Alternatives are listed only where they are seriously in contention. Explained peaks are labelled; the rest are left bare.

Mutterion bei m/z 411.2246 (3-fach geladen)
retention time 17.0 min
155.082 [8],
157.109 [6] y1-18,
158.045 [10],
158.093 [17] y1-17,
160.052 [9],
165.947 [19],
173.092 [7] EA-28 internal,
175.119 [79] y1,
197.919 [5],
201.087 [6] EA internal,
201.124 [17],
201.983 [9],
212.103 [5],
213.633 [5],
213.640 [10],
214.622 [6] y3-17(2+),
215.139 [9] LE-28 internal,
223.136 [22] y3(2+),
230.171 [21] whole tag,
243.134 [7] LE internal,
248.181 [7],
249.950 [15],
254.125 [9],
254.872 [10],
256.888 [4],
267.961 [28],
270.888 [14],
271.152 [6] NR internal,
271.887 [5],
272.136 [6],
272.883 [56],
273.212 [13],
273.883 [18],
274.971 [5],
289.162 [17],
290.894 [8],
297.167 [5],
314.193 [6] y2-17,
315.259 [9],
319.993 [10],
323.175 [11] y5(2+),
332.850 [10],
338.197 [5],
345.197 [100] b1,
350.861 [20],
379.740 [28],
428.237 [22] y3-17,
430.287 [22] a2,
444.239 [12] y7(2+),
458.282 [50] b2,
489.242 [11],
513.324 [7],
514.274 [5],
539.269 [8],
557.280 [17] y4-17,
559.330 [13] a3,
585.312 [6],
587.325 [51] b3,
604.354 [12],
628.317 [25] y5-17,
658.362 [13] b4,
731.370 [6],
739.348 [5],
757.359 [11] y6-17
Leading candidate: [TMT6plex]-DLEAENRR
Posterior probability: 99%
Formula: C47[13C]4H87N16[15N]O18; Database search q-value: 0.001; Neutral mass: 1230.652 Da; Order not fixed by the main ion series: N6-R7

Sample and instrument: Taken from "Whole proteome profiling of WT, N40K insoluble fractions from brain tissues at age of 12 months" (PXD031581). The sample was prepared from Mus musculus. Conditions of this sample: run type: fraction series; material: hippocampus; time: 12 months of age; extract: RIPA-insoluble fraction (8 M urea, 2% SDS); tmt mix: wild type and N40K transgenic; fraction: 15. The proteins were cleaved with trypsin. Note that the data were acquired on Q Exactive HF with HCD fragmentation.